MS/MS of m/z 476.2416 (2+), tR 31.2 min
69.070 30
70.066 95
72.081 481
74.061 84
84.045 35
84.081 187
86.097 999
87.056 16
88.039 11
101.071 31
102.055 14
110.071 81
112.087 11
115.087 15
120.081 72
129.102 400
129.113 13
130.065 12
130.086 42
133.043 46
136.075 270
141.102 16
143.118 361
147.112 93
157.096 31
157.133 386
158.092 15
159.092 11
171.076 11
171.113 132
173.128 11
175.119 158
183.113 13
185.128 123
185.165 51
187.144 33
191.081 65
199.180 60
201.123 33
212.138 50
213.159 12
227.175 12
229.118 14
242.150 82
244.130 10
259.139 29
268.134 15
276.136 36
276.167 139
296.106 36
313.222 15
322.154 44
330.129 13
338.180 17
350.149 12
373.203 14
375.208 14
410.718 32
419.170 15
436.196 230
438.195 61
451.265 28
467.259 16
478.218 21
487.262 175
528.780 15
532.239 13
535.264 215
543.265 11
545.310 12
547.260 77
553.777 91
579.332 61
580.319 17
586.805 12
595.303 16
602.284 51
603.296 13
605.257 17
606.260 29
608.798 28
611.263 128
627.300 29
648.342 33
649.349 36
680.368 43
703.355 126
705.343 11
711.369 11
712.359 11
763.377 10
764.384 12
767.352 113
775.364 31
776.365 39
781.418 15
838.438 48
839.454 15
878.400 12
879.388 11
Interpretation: AIGVGM[Oxidation]MTR
ID confidence: 0.60
Next best: AIGVGMM[Oxidation]TR (confidence 0.40)
The peaks do not settle the modification site.
Species: Nasonia vitripennis
Neutral mass: 950.469 Da
Fragment matches under the best match: immonium V at 72.081; immonium T at 74.061; immonium L/I at 86.097; immonium R-NH3 at 112.087; immonium R at 129.113; a2 at 157.133; y1-NH3 at 158.092; y1 at 175.119; b2 at 185.128; b3 at 242.150; y2-NH3 at 259.139; y2 at 276.167; y5 at 611.263; y7-CH4SO at 703.355; y7 at 767.352
Probably mixed in: AVM[Oxidation]KVDDIVC[Carbamidomethyl]TR/3 at m/z 474.91, with b2 at 171.113; y3 at 436.196; y4 at 535.264; b5 at 545.310; y6 at 763.377; b7 at 775.364; y7 at 878.400

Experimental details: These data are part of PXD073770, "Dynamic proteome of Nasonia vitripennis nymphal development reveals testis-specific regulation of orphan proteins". The sample was prepared from Nasonia vitripennis. Digestion was done with trypsin. Recorded on Q Exactive HF.